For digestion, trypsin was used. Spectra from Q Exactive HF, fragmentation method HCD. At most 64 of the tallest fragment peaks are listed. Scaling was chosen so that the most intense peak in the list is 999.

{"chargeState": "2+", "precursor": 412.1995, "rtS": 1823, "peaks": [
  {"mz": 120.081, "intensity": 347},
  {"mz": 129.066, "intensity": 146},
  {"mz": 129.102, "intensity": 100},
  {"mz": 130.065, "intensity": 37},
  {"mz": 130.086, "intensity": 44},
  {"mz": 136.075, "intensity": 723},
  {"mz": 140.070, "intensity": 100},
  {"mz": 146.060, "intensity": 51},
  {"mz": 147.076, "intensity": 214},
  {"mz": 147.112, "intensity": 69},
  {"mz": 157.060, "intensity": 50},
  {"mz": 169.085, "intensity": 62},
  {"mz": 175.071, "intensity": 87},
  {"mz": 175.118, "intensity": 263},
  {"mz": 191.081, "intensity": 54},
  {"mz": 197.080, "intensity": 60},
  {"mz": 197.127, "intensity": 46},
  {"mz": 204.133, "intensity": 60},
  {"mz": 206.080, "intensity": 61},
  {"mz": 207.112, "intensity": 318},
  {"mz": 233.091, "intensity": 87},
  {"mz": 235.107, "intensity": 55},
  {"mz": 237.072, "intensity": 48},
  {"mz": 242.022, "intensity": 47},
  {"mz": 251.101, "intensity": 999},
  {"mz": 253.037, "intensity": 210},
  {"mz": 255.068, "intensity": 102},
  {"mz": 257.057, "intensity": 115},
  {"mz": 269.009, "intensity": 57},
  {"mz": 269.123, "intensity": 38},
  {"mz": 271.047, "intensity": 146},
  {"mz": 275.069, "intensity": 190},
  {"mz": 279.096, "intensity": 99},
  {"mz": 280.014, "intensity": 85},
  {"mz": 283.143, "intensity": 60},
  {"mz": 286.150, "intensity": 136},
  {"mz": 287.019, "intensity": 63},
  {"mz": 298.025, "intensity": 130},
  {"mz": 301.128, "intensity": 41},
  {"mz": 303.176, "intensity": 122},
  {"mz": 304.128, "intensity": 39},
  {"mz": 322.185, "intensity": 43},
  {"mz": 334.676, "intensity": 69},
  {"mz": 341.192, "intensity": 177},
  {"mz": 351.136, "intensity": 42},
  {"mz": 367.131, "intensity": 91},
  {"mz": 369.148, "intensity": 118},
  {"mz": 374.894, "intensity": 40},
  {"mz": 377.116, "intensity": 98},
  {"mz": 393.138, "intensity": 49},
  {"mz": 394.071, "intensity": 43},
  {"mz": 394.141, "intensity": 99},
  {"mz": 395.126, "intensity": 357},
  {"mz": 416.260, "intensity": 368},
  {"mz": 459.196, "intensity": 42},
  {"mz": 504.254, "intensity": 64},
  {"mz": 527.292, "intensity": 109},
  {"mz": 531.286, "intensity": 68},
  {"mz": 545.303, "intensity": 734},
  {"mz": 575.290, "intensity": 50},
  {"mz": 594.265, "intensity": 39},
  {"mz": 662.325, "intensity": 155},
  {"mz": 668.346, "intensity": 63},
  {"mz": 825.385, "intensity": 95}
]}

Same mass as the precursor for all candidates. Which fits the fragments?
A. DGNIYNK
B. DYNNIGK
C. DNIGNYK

B

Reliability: strong
Ion assignments:
mz,ion
129.102,y1-H2O
130.086,y1-NH3
136.075,imm(Y)
147.112,y1
204.133,y2
251.101,a2
279.096,b2
393.138,b3
545.303,y5